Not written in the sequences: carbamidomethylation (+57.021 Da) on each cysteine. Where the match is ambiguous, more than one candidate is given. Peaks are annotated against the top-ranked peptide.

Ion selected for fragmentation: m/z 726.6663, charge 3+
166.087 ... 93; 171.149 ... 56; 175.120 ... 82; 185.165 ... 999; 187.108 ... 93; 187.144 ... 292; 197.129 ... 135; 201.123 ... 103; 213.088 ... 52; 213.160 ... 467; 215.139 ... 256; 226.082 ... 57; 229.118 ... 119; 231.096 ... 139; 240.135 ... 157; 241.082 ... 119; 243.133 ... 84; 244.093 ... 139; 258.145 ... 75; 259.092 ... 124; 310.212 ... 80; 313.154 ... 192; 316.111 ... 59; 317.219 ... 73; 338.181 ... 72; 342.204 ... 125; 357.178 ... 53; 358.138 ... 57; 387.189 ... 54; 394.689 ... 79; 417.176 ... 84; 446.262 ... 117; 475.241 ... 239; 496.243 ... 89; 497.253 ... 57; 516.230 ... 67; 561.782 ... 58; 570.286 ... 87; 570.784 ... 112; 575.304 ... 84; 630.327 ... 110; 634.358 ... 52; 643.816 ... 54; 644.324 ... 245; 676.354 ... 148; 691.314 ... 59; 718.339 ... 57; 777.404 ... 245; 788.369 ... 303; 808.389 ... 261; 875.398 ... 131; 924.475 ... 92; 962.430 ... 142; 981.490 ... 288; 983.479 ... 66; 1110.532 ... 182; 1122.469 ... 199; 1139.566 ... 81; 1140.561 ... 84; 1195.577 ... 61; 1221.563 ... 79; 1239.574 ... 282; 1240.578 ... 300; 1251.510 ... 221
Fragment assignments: y1 +R 175.120, y2 +Y 338.181, y3 +H 475.241, y5 +TD 691.314, y6 +P 788.369, y6²⁺ 394.689, y7 +S 875.398, y8 +S 962.430, y9 +C 1122.469, y10 +E 1251.510, b2 +LT 215.139, b2-H2O 197.129, b3-H2O 310.212, a2 187.144, internal LEN 357.178, internal NEN 358.138
Rank 1: LTLENENIECSSPTDHYR
Assignment confidence: confident
Mods: only the fixed ones
Chemical formula: C90H140N26O35S
Matched intensity: 26%
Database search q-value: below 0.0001
Protein match: Uncharacterized protein R05D3.9 (R05D3.9/R05D3.10, P34542)
Location: 113-130
Measured neutral mass: 2176.977 Da
Residues whose order the peaks leave open: L1-T2, L3-I8, T14-D15
Looks chimeric with: LVEEGFTTEEAVK (2+), giving b2 213.160, y3 317.219, b3 342.204, y4 446.262, y5 575.304, y6 676.354, y7 777.404, y9 981.490, y10 1110.532, y11 1239.574

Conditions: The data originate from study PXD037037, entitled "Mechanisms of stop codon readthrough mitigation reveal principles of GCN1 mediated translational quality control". Species listed for the study: Caenorhabditis elegans and Homo sapiens. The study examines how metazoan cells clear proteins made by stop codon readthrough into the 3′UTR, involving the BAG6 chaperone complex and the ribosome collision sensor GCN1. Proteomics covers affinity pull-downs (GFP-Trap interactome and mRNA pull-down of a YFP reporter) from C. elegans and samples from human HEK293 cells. Peptides were generated by digestion with trypsin. Setup: Q Exactive HF, HCD.